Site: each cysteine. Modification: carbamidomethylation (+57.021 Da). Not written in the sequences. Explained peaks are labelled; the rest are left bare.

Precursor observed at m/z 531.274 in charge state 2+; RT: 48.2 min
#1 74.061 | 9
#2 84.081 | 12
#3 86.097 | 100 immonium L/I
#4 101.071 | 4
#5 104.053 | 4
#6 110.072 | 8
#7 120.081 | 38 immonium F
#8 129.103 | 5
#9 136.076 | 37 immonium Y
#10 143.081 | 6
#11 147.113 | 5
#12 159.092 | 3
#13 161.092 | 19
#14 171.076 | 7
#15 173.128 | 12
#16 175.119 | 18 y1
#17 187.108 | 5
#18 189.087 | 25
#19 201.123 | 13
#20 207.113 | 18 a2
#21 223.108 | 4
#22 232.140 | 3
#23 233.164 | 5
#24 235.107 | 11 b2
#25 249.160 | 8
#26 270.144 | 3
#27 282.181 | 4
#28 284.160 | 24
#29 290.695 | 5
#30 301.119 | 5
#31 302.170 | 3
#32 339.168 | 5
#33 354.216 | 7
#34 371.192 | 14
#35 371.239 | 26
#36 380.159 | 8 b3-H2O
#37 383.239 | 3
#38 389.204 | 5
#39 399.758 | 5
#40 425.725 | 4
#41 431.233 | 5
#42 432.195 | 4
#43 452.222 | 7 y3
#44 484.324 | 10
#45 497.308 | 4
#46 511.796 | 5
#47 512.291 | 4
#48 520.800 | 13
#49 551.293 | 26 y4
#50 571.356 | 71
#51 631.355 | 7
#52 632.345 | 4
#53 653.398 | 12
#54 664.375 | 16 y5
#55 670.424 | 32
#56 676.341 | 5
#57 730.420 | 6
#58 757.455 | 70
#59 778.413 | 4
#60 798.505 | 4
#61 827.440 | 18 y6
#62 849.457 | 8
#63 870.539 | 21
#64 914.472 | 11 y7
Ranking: {"FSYIVNYR": "near certain"}
Mods: none | Formula: C51H72N12O13 | Bonds covered: 6 of 7 | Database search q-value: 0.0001 | Source protein: Sll0815 protein (sll0815, P74042) | Location: 91-98 | Residues the ladder does not order: N6-Y7
Further peaks fit a co-eluting peptide: TSLSVSIPVR/2 at m/z 529.81, with 189.087: b2 | 302.170: b3 | 371.239: y3 | 389.204: b4 | 484.324: y4 | 571.356: y5 | 670.424: y6 | 757.455: y7 | 870.539: y8

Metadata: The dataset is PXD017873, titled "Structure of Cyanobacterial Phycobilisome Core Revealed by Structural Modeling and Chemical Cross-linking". The biological material was derived from Synechocystis sp. PCC 6803 substr. GT-S. Conditions of this sample: treatment: BS3 chemical cross-linking. Proteolytic enzyme: trypsin. Analysis was carried out on Q Exactive HF.